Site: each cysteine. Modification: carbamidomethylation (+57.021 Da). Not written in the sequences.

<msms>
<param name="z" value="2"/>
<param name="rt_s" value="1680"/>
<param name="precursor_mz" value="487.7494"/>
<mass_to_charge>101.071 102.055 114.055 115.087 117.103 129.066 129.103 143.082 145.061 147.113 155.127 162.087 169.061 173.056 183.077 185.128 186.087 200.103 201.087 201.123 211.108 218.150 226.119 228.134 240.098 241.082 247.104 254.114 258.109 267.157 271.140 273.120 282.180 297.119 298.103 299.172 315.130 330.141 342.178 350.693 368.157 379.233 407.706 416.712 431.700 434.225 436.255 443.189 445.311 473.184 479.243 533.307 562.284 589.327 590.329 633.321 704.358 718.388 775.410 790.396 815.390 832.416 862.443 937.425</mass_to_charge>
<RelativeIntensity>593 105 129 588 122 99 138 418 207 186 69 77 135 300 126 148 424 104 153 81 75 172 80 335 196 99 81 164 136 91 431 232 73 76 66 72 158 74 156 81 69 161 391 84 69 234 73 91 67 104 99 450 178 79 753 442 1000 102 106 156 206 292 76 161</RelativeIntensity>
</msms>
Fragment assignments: 704.358: y7, 101.071: Q immonium, 115.087: a1, 633.321: y6, 271.140: b2, 143.082: b1, 407.706: y8-H2O++, 832.416: y8, 434.225: y4, 815.390: y8-NH3, 147.113: y1, 562.284: y5, 218.150: y2, 254.114: b2-NH3, 342.178: b3, 201.087: int. EA, 129.103: y1-H2O, 183.077: int. EA-H2O, 102.055: E immonium, 200.103: int. QA, 416.712: y8++, 201.123: y2-NH3
Best match: (+43.01)-VQAAQSEAK (secure)
Modified residues: carbamylation on the N-terminus
Elemental formula: C39H67N13O16
Monoisotopic mass: 973.4829 Da
Error: +1.4 ppm
Matched intensity: 50%
From protein: MICOS complex subunit MIC60 (IMMT, Q16891)
Position in protein: 345-353
Organism: Homo sapiens
Measured neutral mass: 973.484 Da
Order not fixed by the main ion series: S6-E7

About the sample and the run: The biological material was derived from Homo sapiens. Experimental condition: material: cells; strain: 143B.TK- and its rho0 derivative (mixed); method: SILAC labelling, Q Exactive; silac mix: rho0 cells versus parental 143B.TK- cells. The protein sample was treated with trypsin for digestion. MS2 fragmentation method: HCD.